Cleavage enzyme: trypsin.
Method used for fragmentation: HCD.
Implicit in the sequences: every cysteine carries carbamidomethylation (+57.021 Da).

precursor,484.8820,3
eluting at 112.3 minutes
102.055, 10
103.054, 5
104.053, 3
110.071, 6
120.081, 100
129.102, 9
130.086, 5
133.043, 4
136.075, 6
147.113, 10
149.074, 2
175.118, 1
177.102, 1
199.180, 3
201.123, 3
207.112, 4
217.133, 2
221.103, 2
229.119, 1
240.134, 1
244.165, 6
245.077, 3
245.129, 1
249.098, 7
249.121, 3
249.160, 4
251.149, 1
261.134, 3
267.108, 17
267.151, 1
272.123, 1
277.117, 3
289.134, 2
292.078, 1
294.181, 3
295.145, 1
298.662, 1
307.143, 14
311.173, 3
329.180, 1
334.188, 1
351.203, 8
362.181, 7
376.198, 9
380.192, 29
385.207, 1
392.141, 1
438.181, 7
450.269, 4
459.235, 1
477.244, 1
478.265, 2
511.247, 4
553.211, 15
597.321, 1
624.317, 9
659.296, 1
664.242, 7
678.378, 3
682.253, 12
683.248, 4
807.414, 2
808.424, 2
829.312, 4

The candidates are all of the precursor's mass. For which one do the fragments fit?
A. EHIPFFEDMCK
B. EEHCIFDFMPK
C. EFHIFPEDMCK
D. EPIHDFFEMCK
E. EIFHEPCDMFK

Option A: EHIPFFEDMCK. The number of matched b and y ions is 10 for A, 2 for B, 6 for C, 4 for D and 2 for E.

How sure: very high
What each peak is:
* 102.055 = a(1)
* 104.053 = imm M
* 110.071 = imm H
* 120.081 = imm F
* 129.102 = y(1)-H2O
* 130.086 = y(1)-NH3
* 133.043 = imm C(cam)
* 147.113 = y(1)
* 217.133 = internal PF-CO
* 245.077 = internal ED
* 245.129 = internal PF
* 249.098 = b(2)-H2O
* 249.121 = internal FE-CO
* 251.149 = internal HI
* 267.108 = b(2)
* 267.151 = internal FF-CO
* 277.117 = internal FE
* 289.134 = y(2)-H2O
* 292.078 = internal MC
* 295.145 = internal FF
* 307.143 = y(2)
* 362.181 = b(3)-H2O
* 380.192 = b(3)
* 392.141 = internal FED
* 438.181 = y(3)
* 459.235 = b(4)-H2O
* 477.244 = b(4)
* 553.211 = y(4)
* 624.317 = b(5)
* 664.242 = y(5)-H2O
* 682.253 = y(5)
* 829.312 = y(6)
Likely co-fragmented peptide: EKAEALEDLVGFK, 3+, precursor 483.59. Ions: y(2) 294.181, b(3) 329.180, y(3) 351.203, y(4) 450.269, y(6) 678.378